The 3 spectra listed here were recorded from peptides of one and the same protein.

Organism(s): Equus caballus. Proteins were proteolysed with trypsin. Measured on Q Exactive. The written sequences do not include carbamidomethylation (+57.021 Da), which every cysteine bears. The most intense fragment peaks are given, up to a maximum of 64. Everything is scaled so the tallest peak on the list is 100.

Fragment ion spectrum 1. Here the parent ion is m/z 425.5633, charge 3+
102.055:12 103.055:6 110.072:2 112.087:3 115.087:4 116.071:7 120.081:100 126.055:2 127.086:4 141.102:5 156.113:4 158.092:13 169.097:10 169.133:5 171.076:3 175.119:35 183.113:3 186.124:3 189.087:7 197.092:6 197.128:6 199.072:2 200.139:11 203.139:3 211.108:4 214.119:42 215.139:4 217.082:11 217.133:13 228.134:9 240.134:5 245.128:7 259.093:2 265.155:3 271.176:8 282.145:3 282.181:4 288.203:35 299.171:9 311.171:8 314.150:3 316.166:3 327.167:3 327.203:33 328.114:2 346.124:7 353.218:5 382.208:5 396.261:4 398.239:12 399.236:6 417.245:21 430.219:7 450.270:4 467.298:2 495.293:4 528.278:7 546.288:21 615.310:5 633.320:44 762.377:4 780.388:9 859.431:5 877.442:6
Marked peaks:
- y1 +R, 175.12
- y2 +L, 288.20
- y3 +E, 417.25
- y4 +E, 546.29
- y5 +S, 633.32
- y6 +F, 780.39
- y7 +P, 877.44
- b2 +VN, 214.12
- b3 +L, 327.20
- b4 +A, 398.24
- b5 +P, 495.29
- y1-NH3, 158.09
- y2-NH3, 271.18
- y3-H2O, 399.24
- y4-H2O, 528.28
- y5-H2O, 615.31
- y6-H2O, 762.38
- y7-H2O, 859.43
- y7-H2O++, 430.22
- b2-NH3, 197.09
- a2, 186.12
- a5, 467.30
- internal-AP-CO, 141.10
- internal-AP, 169.10
- internal-SE-CO, 189.09
- internal-SE-H2O, 199.07
- internal-NL-CO, 200.14
- internal-SE, 217.08
- internal-PF-CO, 217.13
- internal-NL, 228.13
- internal-PF, 245.13
- internal-EE, 259.09
- internal-LAP, 282.18
- internal-NLA, 299.17
- internal-APF, 316.17
- internal-SEE-H2O, 328.11
- internal-SEE, 346.12
- E immonium, 102.06
- R-NH3 immonium, 112.09
- F immonium, 120.08
Best hit: VNLAPFSEELR
Confidence: 0.99

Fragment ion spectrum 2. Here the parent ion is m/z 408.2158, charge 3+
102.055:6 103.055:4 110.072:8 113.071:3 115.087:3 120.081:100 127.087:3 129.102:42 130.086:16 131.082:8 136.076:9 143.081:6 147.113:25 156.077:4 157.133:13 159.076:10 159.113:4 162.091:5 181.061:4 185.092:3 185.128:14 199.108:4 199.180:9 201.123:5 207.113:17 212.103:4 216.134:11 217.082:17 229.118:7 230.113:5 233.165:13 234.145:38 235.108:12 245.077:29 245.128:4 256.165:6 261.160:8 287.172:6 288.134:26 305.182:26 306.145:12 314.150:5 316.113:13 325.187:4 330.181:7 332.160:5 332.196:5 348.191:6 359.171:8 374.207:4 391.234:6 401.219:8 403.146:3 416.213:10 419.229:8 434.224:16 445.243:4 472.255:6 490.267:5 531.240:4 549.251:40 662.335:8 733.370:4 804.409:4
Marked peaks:
- y1 +K, 147.11
- y2 +S, 234.15
- y3 +A, 305.18
- y4 +E, 434.22
- y5 +D, 549.25
- y6 +I, 662.34
- y7 +A, 733.37
- y8 +A, 804.41
- b2 +AS, 159.08
- b3 +F, 306.15
- b4 +L, 419.23
- b5 +A, 490.27
- y1-H2O, 129.10
- y1-NH3, 130.09
- y2-H2O, 216.13
- y3-H2O, 287.17
- y4-H2O, 416.21
- y5-H2O, 531.24
- b3-H2O, 288.13
- b4-H2O, 401.22
- b5-H2O, 472.26
- a2, 131.08
- a4, 391.23
- internal-AA-CO, 115.09
- internal-AA, 143.08
- internal-LA-CO, 157.13
- internal-LA, 185.13
- internal-ID-CO, 201.12
- internal-SF-CO, 207.11
- internal-DE-CO, 217.08
- internal-ID, 229.12
- internal-FL-CO, 233.17
- internal-SF, 235.11
- internal-DE, 245.08
- internal-LAA, 256.17
- internal-FL, 261.16
- internal-DEA, 316.11
- internal-SFL-H2O, 330.18
- internal-FLA, 332.20
- internal-SFL, 348.19
- internal-DEAS, 403.15
- E immonium, 102.06
- F immonium, 120.08
Best hit: ASFLAAIDEASK
Confidence: 0.99

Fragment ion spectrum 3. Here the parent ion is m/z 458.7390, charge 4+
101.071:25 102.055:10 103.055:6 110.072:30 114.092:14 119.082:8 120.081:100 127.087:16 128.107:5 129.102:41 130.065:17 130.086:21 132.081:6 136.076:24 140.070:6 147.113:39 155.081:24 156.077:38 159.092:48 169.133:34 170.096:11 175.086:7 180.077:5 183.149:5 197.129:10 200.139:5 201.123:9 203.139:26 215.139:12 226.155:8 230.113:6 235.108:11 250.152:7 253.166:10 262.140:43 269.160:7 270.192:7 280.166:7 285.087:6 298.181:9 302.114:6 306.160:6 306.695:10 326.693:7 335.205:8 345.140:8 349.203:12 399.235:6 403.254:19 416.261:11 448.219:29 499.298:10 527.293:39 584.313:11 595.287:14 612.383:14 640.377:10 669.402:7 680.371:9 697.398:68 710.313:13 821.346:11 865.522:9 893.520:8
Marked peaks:
- y1 +K, 147.11
- y2 +D, 262.14
- y3 +W, 448.22
- y4 +F, 595.29
- y5 +D, 710.31
- b2 +LR, 270.19
- b3 +E, 399.24
- b4 +Q, 527.29
- b5 +L, 640.38
- b6 +G, 697.40
- b6++, 349.20
- b8 +PV, 893.52
- y1-H2O, 129.10
- y1-NH3, 130.09
- y6-NH3, 821.35
- b2-NH3, 253.17
- b2-NH3++, 127.09
- b6-NH3, 680.37
- a4, 499.30
- a5, 612.38
- a6, 669.40
- a8, 865.52
- internal-GP, 155.08
- internal-PV-CO, 169.13
- internal-PV, 197.13
- internal-VT, 201.12
- internal-TQ, 230.11
- internal-WD, 302.11
- internal-TQD, 345.14
- Q immonium, 101.07
- E immonium, 102.06
- F immonium, 120.08
- W immonium, 159.09
Best hit: LREQLGPVTQDFWDK
Confidence: 0.99

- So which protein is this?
  Apolipoprotein A-I (APOA1, A0A9L0RR06).

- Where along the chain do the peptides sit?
  LREQLGPVTQDFWDK (83-97), VNLAPFSEELR (169-179), ASFLAAIDEASK (235-246).

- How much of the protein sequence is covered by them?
  38 of 251 amino acid residues (15%).